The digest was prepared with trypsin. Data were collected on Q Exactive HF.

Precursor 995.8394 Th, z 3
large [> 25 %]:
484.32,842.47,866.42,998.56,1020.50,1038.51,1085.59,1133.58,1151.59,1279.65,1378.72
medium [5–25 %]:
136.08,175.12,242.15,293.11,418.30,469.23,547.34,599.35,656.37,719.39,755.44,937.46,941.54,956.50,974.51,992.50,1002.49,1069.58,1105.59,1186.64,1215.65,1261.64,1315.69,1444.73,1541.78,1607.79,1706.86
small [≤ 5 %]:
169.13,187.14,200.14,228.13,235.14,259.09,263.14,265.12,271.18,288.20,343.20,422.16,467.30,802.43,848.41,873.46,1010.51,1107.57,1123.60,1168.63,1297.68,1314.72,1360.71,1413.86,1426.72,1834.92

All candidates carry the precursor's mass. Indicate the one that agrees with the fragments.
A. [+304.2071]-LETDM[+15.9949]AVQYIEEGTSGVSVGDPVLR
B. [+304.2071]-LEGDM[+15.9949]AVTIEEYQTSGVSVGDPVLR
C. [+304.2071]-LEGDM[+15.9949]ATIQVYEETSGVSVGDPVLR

C: [+304.2071]-LEGDM[+15.9949]ATIQVYEETSGVSVGDPVLR.

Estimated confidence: 99%
Peak identities:
- imm Y, 136.08
- y1, 175.12
- int(QV-CO), 200.14
- int(QV), 228.13
- int(VY-CO), 235.14
- int(IQ), 242.15
- int(EE), 259.09
- int(VY), 263.14
- int(YE-CO), 265.12
- y2-NH3, 271.18
- y2, 288.20
- int(YE), 293.11
- int(TIQ), 343.20
- b1, 418.30
- int(YEE), 422.16
- y4-NH3, 467.30
- y4, 484.32
- b2, 547.34
- y5, 599.35
- y6, 656.37
- b4, 719.39
- y7, 755.44
- b5-CH4SO, 802.43
- y8, 842.47
- b5-H2O, 848.41
- b5, 866.42
- b6-CH4SO, 873.46
- b6, 937.46
- y9, 941.54
- y18²⁺, 974.51
- y10, 998.56
- a7, 1010.51
- b7-H2O, 1020.50
- b7, 1038.51
- y11, 1085.59
- a8, 1123.60
- b8-H2O, 1133.58
- b8, 1151.59
- y12-H2O, 1168.63
- y12, 1186.64
- b9-CH4SO, 1215.65
- b9-H2O, 1261.64
- b9, 1279.65
- y13-H2O, 1297.68
- b10-CH4SO, 1314.72
- y13, 1315.69
- b10-H2O, 1360.71
- b10, 1378.72
- y14-H2O, 1426.72
- y14, 1444.73
- b11, 1541.78
- y15, 1607.79
- y16, 1706.86
- y17, 1834.92